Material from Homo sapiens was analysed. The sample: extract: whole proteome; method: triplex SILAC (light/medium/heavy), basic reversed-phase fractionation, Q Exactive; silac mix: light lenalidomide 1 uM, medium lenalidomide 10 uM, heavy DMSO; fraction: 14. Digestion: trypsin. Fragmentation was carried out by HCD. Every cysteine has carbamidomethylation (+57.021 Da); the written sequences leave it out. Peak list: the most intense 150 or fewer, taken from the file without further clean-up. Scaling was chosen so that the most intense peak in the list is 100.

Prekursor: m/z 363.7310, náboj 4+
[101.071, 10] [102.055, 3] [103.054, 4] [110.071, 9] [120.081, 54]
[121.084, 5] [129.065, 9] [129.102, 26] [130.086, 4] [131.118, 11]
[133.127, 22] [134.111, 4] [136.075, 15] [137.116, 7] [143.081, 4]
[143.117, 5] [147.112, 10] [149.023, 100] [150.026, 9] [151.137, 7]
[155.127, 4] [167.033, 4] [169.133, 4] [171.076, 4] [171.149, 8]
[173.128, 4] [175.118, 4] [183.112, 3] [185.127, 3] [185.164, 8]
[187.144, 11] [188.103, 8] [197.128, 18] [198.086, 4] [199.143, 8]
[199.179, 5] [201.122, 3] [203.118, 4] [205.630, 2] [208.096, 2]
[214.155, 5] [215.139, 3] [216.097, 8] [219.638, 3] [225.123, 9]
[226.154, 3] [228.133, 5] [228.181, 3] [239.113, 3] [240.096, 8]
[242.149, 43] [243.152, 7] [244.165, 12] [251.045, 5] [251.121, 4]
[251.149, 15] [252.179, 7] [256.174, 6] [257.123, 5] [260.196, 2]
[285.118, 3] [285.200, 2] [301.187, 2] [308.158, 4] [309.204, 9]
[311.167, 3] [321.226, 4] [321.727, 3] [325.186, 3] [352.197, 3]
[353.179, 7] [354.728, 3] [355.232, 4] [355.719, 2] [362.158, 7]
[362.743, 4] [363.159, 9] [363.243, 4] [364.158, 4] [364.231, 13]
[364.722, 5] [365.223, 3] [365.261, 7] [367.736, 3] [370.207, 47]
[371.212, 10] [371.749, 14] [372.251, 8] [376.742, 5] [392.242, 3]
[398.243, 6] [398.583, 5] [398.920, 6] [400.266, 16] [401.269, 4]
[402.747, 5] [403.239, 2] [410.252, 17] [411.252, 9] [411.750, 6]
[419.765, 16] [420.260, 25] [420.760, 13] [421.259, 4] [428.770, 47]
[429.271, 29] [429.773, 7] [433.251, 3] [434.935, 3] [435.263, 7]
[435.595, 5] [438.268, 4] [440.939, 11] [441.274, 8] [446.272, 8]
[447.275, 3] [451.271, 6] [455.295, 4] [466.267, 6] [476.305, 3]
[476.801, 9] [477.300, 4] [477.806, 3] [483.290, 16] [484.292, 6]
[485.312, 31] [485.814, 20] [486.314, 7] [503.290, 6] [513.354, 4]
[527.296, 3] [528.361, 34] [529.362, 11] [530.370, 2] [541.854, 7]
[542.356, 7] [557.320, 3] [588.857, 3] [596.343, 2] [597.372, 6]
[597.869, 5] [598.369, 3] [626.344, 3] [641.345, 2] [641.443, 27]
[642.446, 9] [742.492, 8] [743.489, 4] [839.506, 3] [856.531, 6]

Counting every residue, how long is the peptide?
12 residues.

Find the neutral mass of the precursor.
(m/z − 1.00728) × 4 = 1450.895 Da.

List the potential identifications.
IQQLLNTLKRPK, 99%

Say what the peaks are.
101.071: imm Q
129.102: y1-H2O+
130.086: y1-NH3+
147.112: y1+
187.144: int TL-CO
188.103: int NT-CO
197.128: int TL-H2O
198.086: int NT-H2O
214.155: a2+
215.139: int TL
216.097: int NT
225.123: b2-NH3+
226.154: y2-H2O+
228.133: int LN
242.149: b2+
243.152: b2+ M+1
244.165: y2+
256.174: y4-NH3++
257.123: int QQ
285.200: int KR
321.226: y5++
321.727: y5++ M+1
352.197: b3-H2O+
353.179: b3-NH3+
355.232: int QLL
370.207: b3+
371.212: b3+ M+1
371.749: y6++
372.251: y6++ M+1
400.266: y3+
401.269: y3+ M+1
419.765: y7-H2O++
420.260: y7-NH3++
420.760: y7-NH3++ M+1
421.259: y7-NH3++ M+2
428.770: y7++
429.271: y7++ M+1
429.773: y7++ M+2
455.295: a4+
466.267: b4-NH3+
476.305: y8-H2O++
476.801: y8-NH3++
477.300: y8-NH3++ M+1
477.806: y8-NH3++ M+2
483.290: b4+
484.292: b4+ M+1
485.312: y8++
485.814: y8++ M+1
486.314: y8++ M+2
528.361: y4+
529.362: y4+ M+1
530.370: y4+ M+2
541.854: y9++
542.356: y9++ M+1
597.372: y10-NH3++
597.869: y10-NH3++ M+1
598.369: y10-NH3++ M+2
641.443: y5+
642.446: y5+ M+1
742.492: y6+
743.489: y6+ M+1
839.506: y7-NH3+
856.531: y7+